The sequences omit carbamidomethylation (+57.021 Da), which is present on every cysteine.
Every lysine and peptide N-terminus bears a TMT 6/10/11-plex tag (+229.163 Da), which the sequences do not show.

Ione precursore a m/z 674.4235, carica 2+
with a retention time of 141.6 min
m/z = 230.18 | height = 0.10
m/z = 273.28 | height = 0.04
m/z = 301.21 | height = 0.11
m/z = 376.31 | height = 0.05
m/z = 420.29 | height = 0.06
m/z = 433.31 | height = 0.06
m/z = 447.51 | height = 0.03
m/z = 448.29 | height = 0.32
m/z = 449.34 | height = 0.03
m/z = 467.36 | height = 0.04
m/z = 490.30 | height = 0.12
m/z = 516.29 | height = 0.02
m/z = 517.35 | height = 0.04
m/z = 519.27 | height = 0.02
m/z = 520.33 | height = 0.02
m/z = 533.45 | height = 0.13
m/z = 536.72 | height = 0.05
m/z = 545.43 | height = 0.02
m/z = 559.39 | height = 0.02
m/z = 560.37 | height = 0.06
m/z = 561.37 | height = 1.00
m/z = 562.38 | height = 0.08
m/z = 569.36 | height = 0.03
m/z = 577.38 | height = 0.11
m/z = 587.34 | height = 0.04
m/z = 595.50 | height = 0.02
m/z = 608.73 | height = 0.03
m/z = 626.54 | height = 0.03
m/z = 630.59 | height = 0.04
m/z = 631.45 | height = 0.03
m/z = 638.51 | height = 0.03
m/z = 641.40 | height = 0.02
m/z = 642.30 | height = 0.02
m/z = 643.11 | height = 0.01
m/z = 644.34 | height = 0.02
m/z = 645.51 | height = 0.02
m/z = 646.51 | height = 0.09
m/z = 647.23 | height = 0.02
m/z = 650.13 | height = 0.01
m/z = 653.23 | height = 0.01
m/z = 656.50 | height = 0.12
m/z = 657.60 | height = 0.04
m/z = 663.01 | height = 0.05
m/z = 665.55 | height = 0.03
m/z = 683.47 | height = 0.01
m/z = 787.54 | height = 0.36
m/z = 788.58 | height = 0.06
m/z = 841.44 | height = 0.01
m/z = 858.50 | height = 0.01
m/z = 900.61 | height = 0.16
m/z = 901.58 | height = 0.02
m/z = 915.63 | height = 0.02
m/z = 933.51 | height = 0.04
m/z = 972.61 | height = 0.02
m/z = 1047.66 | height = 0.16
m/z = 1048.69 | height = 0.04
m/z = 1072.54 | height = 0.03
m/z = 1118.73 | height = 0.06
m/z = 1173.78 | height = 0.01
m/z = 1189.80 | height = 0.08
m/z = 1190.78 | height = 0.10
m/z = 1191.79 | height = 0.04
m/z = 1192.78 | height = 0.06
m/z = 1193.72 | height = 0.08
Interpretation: AFILPSGGK
Est. probability: 0.99
Mods: only the fixed ones; Bond coverage: 7 of 8; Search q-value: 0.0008; Source protein: Corrinoid adenosyltransferase MMAB (Mmab, Q9D273); Species: Mus musculus; Order not shown by the fragments: L4-P5
Ions assigned:
561.37 → b_3
787.54 → y_6
448.29 → b_2
900.61 → y_7
1047.66 → y_8
533.45 → a_3
656.50 → b_4-H2O
490.30 → y_3
577.38 → y_4
301.21 → b_1
646.51 → a_4
562.38 → b_3 M+1
788.58 → y_6 M+1
420.29 → a_2
560.37 → y_4-NH3
433.31 → y_2
376.31 → y_1
273.28 → a_1
657.60 → b_4-H2O M+1
1048.69 → y_8 M+1
665.55 → p-H2O++
449.34 → b_2 M+1
559.39 → y_4-H2O
901.58 → y_7 M+1
915.63 → b_7
972.61 → b_8
858.50 → b_6

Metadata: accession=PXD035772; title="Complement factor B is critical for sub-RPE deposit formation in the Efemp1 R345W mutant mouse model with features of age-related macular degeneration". Material from Mus musculus was analysed. Proteolytic enzyme: trypsin. Instrument and fragmentation method: Orbitrap Fusion Lumos, CID. Fragment masses are of low resolution, good to about 0.5 m/z.